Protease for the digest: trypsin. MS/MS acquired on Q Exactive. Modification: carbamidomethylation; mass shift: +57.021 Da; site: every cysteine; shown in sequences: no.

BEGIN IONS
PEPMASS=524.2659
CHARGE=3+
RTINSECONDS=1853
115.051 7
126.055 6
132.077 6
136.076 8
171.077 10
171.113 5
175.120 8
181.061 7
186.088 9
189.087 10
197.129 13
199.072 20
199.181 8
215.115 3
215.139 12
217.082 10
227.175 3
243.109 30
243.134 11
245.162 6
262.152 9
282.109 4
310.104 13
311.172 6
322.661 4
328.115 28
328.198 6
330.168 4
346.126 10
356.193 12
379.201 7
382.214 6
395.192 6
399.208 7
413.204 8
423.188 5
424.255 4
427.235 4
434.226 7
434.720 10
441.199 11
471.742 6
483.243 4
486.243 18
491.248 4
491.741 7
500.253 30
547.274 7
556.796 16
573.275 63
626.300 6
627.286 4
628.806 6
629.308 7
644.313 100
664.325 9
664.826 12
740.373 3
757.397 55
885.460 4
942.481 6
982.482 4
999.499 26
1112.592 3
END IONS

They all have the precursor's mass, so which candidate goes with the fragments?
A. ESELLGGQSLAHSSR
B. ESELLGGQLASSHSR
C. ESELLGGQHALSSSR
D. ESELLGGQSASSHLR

B; ESELLGGQLASSHSR. Count of matched b and y ions: 15 for A, 18 for B, 14 for C and 13 for D.

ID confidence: very high, 99%
Peaks accounted for:
internal GG: 115.051
internal LG: 171.113
y_1+: 175.120
internal GQ: 186.088
a_2+: 189.087
b_2-H2O+: 199.072
internal LL-CO: 199.181
internal EL-CO: 215.139
b_2+: 217.082
internal LL: 227.175
internal GGQ: 243.109
internal EL: 243.134
y_2+: 262.152
y_6++: 322.661
b_3-H2O+: 328.115
internal SEL: 330.168
b_3+: 346.126
internal LGGQ: 356.193
y_7++: 379.201
y_3+: 399.208
y_8-H2O++: 434.226
y_8-NH3++: 434.720
b_4-H2O+: 441.199
y_9++: 471.742
y_4+: 486.243
y_10-H2O++: 491.248
y_10-NH3++: 491.741
y_10++: 500.253
y_11++: 556.796
y_5+: 573.275
y_6-H2O+: 626.300
y_6-NH3+: 627.286
y_6+: 644.313
y_7-NH3+: 740.373
y_7+: 757.397
y_8+: 885.460
y_9+: 942.481
y_10+: 999.499
y_11+: 1112.592